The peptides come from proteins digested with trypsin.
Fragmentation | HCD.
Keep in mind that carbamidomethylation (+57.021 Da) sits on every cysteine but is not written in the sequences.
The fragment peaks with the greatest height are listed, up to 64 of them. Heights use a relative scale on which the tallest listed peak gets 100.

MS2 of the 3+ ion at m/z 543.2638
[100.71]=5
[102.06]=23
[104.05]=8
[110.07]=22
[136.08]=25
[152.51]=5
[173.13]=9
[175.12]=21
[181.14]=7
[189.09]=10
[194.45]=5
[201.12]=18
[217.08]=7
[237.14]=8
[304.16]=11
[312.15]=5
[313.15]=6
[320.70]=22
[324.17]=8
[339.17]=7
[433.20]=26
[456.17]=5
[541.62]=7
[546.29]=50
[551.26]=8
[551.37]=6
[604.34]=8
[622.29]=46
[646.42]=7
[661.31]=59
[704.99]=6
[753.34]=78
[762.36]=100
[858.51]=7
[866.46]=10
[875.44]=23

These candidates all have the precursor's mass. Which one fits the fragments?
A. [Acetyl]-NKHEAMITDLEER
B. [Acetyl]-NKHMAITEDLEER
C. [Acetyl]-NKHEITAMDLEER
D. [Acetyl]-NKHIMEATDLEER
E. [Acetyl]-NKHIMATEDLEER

A ([Acetyl]-NKHEAMITDLEER). Ion matches (b and y): 10 for A, 5 for B, 6 for C, 6 for D and 5 for E.

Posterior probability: 99%
Annotation:
- 762.36: y6
- 753.34: b6
- 661.31: y5
- 546.29: y4
- 622.29: b5
- 433.20: y3
- 875.44: y7
- 102.06: imm. E
- 110.07: imm. H
- 175.12: y1
- 304.16: y2
- 189.09: int. TD-CO
- 551.26: b4
- 104.05: imm. M
- 217.08: int. TD